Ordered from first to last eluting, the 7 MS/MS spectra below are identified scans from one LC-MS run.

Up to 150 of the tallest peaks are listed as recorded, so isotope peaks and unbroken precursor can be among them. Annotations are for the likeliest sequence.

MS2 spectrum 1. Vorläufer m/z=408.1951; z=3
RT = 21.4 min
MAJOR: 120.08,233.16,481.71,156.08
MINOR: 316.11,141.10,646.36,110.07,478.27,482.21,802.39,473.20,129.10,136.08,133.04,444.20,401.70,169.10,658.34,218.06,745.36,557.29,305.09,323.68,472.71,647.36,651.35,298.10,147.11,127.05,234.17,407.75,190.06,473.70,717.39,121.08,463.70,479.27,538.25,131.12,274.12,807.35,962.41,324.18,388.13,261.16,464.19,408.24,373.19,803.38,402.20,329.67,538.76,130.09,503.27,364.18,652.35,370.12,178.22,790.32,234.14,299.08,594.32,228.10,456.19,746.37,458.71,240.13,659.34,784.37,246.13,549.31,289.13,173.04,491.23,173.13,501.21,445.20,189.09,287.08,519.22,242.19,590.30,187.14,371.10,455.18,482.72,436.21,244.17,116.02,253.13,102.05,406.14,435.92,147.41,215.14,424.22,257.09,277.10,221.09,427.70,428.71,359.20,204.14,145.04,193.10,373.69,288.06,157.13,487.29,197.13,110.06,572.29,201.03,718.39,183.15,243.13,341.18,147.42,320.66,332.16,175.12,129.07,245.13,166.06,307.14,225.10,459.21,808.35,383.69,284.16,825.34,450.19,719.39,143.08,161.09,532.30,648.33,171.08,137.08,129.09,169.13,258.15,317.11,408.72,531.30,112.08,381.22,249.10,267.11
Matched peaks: imm H 110.07, imm F 120.08, imm F isotope 121.08, imm C(cam) 133.04, y1 156.08, int ST-CO 161.09, int ST-H2O 171.08, int TL-CO 187.14, int ST 189.09, int C(+57.02)G-CO 190.06, int TL-H2O 197.13, int TL 215.14, int C(+57.02)G 218.06, a2 233.16, a2 isotope 234.17, int LK 242.19, int IC(+57.02)-CO 246.13, b2 261.16, int IC(+57.02) 274.12, int C(+57.02)GS-H2O 287.08, int KC(+57.02) 289.13, y2-H2O 298.10, int C(+57.02)GS 305.09, y2 316.11, y2 isotope 317.11, y5-H2O++ 320.66, y5++ 329.67, int GSTL 359.20, y6-H2O++ 364.18, y6++ 373.19, y6++ isotope 373.69, y7++ 401.70, y7++ isotope 402.20, int C(+57.02)GST 406.14, y3 444.20, y3 isotope 445.20, y8-H2O++ 472.71, y8-NH3++ 473.20, y8-NH3++ isotope 473.70, y8++ 481.71, y8++ isotope 482.21, y8++ 2nd isotope 482.72, int TLKC(+57.02) 503.27, y9++ 538.25, y9++ isotope 538.76, y4 557.29, y5 658.34, y5 isotope 659.34, y6 745.36, y6 isotope 746.37, y7-H2O 784.37, y7 802.39, y7 isotope 803.38, y8 962.41
Possible peptides:
1. FIC(+57.02)GSTLKC(+57.02)H: very high, 99%
Molecular formula: C52H83N15O15S2 | Backbone bonds with an ion: 9 of 9 | Peptide ends: one end was not made by the enzyme | Stretches of unproven order: none

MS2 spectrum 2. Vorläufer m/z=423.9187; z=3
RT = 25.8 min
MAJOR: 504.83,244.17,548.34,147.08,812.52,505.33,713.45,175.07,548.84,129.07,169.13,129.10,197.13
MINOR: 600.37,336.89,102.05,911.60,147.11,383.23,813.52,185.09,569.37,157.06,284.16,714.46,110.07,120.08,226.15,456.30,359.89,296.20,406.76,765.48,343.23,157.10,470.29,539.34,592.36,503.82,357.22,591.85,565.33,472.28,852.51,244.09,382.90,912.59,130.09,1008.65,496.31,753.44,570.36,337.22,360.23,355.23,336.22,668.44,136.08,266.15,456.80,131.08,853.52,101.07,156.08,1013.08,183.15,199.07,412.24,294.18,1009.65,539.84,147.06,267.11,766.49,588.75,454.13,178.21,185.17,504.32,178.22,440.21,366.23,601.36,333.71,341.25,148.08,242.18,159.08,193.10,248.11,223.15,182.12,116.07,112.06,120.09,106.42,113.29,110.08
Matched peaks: imm E 102.05, y1-H2O 129.10, y1-NH3 130.09, a2 147.08, y1 147.11, a2 isotope 148.08, b2-H2O 157.06, int SP-CO 157.10, int PV-CO 169.13, b2 175.07, int SP 185.09, int PV 197.13, y2-H2O 226.15, int LK 242.18, b3-H2O 244.09, y2 244.17, int SPV-H2O 266.15, int SPV 284.16, int PVV 296.20, y9+++ 336.89, y9+++ isotope 337.22, int VLK 341.25, y3 343.23, int KEV 357.22, int SPVV 383.23, y7++ 406.76, b5-H2O 440.21, y8++ 456.30, y8++ isotope 456.80, int VLKE 470.29, y4 472.28, y9-NH3++ 496.31, y9++ 504.83, y9++ isotope 505.33, y10-H2O++ 539.34, y10-H2O++ isotope 539.84, y10++ 548.34, y10++ isotope 548.84, y11++ 591.85, y11++ isotope 592.36, y5 600.37, y6 713.45, y6 isotope 714.46, y7 812.52, y7 isotope 813.52, y8 911.60, y8 isotope 912.59, y9 1008.65, y9 isotope 1009.65
Possible peptides:
1. SSSPVVLKEVPK: very high, 99%
Molecular formula: C57H100N14O18 | Backbone bonds with an ion: 11 of 11 | Peptide ends: one end was not made by the enzyme | Stretches of unproven order: none

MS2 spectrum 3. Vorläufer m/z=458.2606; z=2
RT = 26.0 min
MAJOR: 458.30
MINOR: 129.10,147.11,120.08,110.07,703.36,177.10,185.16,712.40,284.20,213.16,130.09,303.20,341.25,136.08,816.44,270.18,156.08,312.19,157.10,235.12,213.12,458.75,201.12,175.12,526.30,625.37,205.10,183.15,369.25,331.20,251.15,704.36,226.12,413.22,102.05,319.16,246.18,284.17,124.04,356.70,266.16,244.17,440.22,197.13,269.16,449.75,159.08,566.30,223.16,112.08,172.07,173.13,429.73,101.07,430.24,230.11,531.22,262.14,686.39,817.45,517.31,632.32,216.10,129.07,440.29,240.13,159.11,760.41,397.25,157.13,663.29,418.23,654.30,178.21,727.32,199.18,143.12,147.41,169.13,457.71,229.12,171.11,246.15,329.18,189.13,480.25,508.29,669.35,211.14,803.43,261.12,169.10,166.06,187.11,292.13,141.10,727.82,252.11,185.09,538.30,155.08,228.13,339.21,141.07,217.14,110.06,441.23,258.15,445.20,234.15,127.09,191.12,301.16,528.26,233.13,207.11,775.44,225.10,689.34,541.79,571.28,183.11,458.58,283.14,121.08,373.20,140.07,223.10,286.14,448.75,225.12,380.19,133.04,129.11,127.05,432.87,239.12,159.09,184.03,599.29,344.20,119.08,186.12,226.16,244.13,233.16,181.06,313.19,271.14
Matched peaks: y1-H2O 129.10, y1-NH3 130.09, y1 147.11, a2 185.16, b2 213.16, y2-H2O 244.13, y2 262.14, b3 284.20, int ADV 286.14, y3 319.16, y4 418.23, parent-NH3++ 449.75, y5 517.31, y6 632.32, y7 703.36, y7 isotope 704.36, y8 816.44, y8 isotope 817.45
Possible peptides:
1. VLADVVGDK: very high, 99%
Molecular formula: C40H70N10O14 | Backbone bonds with an ion: 8 of 8 | Peptide ends: one end was not made by the enzyme | Stretches of unproven order: none

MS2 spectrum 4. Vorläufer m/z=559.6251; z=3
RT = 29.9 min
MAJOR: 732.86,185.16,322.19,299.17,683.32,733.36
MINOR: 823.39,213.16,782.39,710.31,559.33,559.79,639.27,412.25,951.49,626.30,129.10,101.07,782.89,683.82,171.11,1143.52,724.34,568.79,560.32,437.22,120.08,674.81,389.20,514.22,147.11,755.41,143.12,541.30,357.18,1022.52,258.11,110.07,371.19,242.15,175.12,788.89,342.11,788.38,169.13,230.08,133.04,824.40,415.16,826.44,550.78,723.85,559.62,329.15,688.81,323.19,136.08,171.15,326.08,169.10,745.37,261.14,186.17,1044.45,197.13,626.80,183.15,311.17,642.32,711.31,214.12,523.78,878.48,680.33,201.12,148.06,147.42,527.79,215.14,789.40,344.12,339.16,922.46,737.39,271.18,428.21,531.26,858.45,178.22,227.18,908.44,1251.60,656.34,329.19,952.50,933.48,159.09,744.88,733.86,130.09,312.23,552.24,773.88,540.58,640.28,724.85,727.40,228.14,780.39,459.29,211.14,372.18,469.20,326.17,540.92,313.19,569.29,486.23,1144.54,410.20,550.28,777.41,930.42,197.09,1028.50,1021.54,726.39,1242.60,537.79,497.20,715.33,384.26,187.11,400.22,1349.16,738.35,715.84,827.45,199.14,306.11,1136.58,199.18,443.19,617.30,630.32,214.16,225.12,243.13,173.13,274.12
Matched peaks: imm F 120.08, a2 171.15, y1 175.12, b2 199.14, b3 313.19, y2 322.19, y2 isotope 323.19, int AKLA 384.26, y3 437.22, b5 541.30, y4 552.24, parent+++ 559.62, y10++ 568.79, y10++ isotope 569.29, y11-H2O++ 617.30, y11++ 626.30, y11++ isotope 626.80, y5 639.27, y5 isotope 640.28, y6 710.31, y6 isotope 711.31, y14-H2O++ 780.39, y14++ 789.40, y7 823.39, y7 isotope 824.40, y8-H2O 933.48, y8 951.49, y8 isotope 952.50, y9 1022.52, y10 1136.58, y11 1251.60
Possible peptides:
1. VVNIDNAKLASDDFR: very high, 99%
Molecular formula: C72H117N21O25 | Backbone bonds with an ion: 14 of 14 | Peptide ends: one end was not made by the enzyme | Stretches of unproven order: none

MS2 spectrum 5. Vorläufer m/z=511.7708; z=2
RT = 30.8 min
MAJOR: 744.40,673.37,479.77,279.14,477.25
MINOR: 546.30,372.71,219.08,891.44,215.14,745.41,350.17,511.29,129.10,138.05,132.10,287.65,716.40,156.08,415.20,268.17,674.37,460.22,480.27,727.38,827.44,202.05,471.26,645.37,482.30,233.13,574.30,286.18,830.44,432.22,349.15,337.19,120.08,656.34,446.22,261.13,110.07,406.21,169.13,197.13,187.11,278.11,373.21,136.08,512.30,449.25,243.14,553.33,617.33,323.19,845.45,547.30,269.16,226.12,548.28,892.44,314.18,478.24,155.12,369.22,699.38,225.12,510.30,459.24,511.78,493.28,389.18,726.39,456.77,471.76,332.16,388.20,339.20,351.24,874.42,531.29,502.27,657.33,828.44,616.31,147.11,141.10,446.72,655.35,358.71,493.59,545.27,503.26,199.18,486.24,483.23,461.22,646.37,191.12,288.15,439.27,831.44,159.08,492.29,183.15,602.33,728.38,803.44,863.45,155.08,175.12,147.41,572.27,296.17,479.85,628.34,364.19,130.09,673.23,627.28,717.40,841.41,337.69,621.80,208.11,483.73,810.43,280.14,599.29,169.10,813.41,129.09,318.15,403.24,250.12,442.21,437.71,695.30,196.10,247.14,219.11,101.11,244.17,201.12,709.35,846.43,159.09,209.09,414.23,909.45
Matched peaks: a1 101.11, y1 132.10, imm Y 136.08, int AP-CO 141.10, int AP 169.10, int PV-CO 169.13, int PV 197.13, y2-CH4SO 215.14, int AM(+15.99) 219.08, b2-NH3 226.12, b2 243.14, int NY-CO 250.12, y2-H2O 261.13, int APV 268.17, int NY 278.11, y2 279.14, y2 isotope 280.14, y3-CH4SO 286.18, b5++ 287.65, b5++ isotope 288.15, int VAM(+15.99) 318.15, y3-H2O 332.16, b6++ 337.19, b6++ isotope 337.69, int APVA 339.20, int NYA 349.15, y3 350.17, b7-NH3++ 364.19, b7++ 372.71, b7++ isotope 373.21, b3-H2O 388.20, b3-NH3 389.18, b3 406.21, int PVAM(+15.99) 415.20, b8-NH3++ 437.71, b8++ 446.22, b8++ isotope 446.72, y4 449.25, b4-H2O 459.24, b4-NH3 460.22, b4-NH3 isotope 461.22, b4 477.25, b4 isotope 478.24, parent-CH4SO++ 479.77, parent-CH4SO++ isotope 480.27, y5-CH4SO 482.30, parent-NH3++ 503.26, y5 546.30, y5 isotope 547.30, y6-CH4SO 553.33, b5 574.30, y6 617.33, a6 645.37, a6 isotope 646.37, b6-H2O 655.35, b6-NH3 656.34, b6-NH3 isotope 657.33, b6 673.37, b6 isotope 674.37, a7 716.40, a7 isotope 717.40, b7-H2O 726.39, b7-NH3 727.38, b7-NH3 isotope 728.38, b7 744.40, b7 isotope 745.41, b8-CH4SO 827.44, b8-CH4SO isotope 828.44, y8-CH4SO 830.44, y8-CH4SO isotope 831.44, a8 863.45, b8 891.44, b8 isotope 892.44
Possible peptides:
1. KNYAPVAM(+15.99)L: very high, 99%
Molecular formula: C46H75N11O13S | Backbone bonds with an ion: 7 of 8 | Peptide ends: one end was not made by the enzyme | Stretches of unproven order: K1-N2

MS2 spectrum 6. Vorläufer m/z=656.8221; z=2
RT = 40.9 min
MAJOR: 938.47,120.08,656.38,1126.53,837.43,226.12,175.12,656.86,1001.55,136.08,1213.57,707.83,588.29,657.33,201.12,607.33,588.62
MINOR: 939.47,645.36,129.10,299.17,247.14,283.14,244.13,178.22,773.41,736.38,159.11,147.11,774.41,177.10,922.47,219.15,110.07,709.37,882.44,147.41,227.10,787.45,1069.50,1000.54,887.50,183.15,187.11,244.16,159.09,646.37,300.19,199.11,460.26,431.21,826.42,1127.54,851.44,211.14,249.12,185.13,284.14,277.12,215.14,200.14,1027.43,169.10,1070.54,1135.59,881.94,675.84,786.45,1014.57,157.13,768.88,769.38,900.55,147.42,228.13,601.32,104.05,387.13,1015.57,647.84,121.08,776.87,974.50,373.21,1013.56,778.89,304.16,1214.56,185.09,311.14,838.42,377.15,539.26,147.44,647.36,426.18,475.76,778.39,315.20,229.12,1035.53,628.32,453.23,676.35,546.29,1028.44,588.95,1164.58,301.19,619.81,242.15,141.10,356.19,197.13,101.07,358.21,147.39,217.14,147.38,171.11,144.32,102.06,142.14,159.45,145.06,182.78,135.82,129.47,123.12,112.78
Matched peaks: imm E 102.06, imm M 104.05, imm F 120.08, imm F isotope 121.08, imm W 159.09, a2 159.11, b2-H2O 169.10, y1 175.12, b2 187.11, b3-H2O 226.12, b3 244.13, int SGMT 377.15, y3 460.26, y4 607.33, y5 736.38, y6 837.43, y6 isotope 838.42, y7 938.47, y7 isotope 939.47, y8 1069.50, y9 1126.53, y9 isotope 1127.54, y10 1213.57, y10 isotope 1214.56
Possible peptides:
1. VSGMTTEFWVR: very high, 99%
Molecular formula: C59H89N15O17S | Backbone bonds with an ion: 9 of 10 | Peptide ends: one end was not made by the enzyme | Stretches of unproven order: W9-V10

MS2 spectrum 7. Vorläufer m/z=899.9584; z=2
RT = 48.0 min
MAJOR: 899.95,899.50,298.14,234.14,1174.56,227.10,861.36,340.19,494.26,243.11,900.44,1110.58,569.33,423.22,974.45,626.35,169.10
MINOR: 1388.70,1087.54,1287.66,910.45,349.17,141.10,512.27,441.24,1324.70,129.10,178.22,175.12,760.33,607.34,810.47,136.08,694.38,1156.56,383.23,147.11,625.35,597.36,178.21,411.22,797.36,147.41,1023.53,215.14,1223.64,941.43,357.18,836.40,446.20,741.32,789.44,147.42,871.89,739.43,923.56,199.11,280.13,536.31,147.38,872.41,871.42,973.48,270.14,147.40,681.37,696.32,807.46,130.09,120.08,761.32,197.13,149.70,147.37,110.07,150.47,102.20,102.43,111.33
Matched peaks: y1-H2O 129.10, y1-NH3 130.09, imm Y 136.08, a2 141.10, y1 147.11, b2 169.10, int LT-H2O 197.13, int PE-CO 199.11, int LT 215.14, int PE 227.10, y2 234.14, a3 270.14, b3-H2O 280.13, b3 298.14, int PEL 340.19, y3 349.17, a4 383.23, b4 411.22, int PELT 441.24, b5-H2O 494.26, b5 512.27, a6 597.36, b6-H2O 607.34, b6 625.35, b7-H2O 694.38, y6-CH4SO 696.32, y7-CH4SO 797.36, b8-H2O 807.46, y7 861.36, parent++ 899.95, parent++ isotope 900.44, y8-CH4SO 910.45, y8 974.45, y9-CH4SO 1023.53, y9 1087.54, y10-CH4SO 1110.58, y10-H2O 1156.56, y10 1174.56, y11-CH4SO 1223.64, y12-CH4SO 1324.70, y12 1388.70
Possible peptides:
1. APELTLSLLTTM(+15.99)YN(+0.98)SK: very high, 99%
Molecular formula: C79H131N17O28S | Backbone bonds with an ion: 11 of 15 | Stretches of unproven order: A1-P2, T10-Y13

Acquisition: The sample: run type: standard; material: synthetic tryptic peptide pool. MS2 spectra: HCD, acquired on Orbitrap Fusion ETD. Source: synthetic peptides.